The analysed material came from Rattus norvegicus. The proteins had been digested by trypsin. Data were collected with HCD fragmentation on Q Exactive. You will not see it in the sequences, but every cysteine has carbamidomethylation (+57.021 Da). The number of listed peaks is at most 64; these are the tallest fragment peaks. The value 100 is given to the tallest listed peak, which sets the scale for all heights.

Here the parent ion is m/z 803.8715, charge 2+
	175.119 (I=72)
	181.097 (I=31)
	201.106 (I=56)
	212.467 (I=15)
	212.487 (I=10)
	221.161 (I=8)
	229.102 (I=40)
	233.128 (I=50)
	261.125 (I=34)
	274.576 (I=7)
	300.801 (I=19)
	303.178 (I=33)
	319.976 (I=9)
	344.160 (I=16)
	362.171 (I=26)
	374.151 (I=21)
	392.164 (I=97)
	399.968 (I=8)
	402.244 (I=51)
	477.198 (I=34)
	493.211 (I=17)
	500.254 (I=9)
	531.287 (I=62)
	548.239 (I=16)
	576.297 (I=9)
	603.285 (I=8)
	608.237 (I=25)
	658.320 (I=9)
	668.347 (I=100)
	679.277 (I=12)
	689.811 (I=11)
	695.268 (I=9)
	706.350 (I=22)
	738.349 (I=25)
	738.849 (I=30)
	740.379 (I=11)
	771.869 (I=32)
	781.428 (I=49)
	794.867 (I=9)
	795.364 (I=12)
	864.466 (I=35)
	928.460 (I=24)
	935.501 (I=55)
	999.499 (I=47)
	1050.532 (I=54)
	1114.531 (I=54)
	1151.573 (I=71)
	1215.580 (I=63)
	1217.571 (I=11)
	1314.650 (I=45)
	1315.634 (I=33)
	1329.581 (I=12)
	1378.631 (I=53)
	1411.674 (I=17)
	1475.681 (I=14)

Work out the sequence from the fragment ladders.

Given a precursor m/z of 803.8715 and a charge of 2+, the neutral mass equals 1605.728 Da.

The y series is read from the C-terminus and starts from water plus a proton (19.018):
y1 175.119: +156.101 = R
y2 303.178: +128.059 = Q
y3 402.244: +99.066 = V
y4 531.287: +129.043 = E
y5 668.347: +137.060 = H
y6 781.428: +113.081 = L/I
y7 928.460: +147.032 = M(+15.99)
y8 999.499: +71.039 = A
y9 1114.531: +115.032 = D
y10 1215.580: +101.049 = T
y11 1378.631: +163.051 = Y
y12 1475.681: +97.050 = P
Interval from the last y ion to the full peptide (MH+): 131.05 = M

The b ions, taken from the N-terminus, build up from a proton (1.007):
b2 229.102: +228.095 = perhaps D + L/I, or E + V, or M + P, or N + N (order unknown)
b3 392.164: +163.062 = Y
b4 493.211: +101.047 = T
b5 608.237: +115.026 = D
b6 679.277: +71.040 = A

Peptide match MPYTDAM[+15.9949]IHEVQR; calc. mass 1605.728 Da. Caveat: nothing in these steps tells L from I.

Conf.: near certain, 99%
Explained peaks: y(1) 175.12 | y(2) 303.18 | y(3) 402.24 | y(4) 531.29 | y(5) 668.35 | y(6) 781.43 | y(7) 928.46 | y(8) 999.50 | y(8) 2+ 500.25 | y(9) 1114.53 | y(10) 1215.58 | y(11) 1378.63 | y(12) 1475.68 | y(12) 2+ 738.35 | b(2) 229.10 | b(3) 392.16 | b(4) 493.21 | b(5) 608.24 | b(6) 679.28 | y(7)-CH4SO 864.47 | y(8)-CH4SO 935.50 | y(9)-CH4SO 1050.53 | y(10)-CH4SO 1151.57 | y(12)-CH4SO 2+ 706.35 | b(3)-H2O 374.15 | a(2) 201.11 | prec-CH4SO 2+ 771.87 | prec-H2O 2+ 794.87 | prec-NH3 2+ 795.36 | int. PY-CO 233.13 | int. PY 261.13 | int. PYT-H2O 344.16 | int. PYT 362.17 | int. PYTD 477.20 | int. PYTDAM[+15.9949] 695.27 | y(12) 2+ 13C 738.85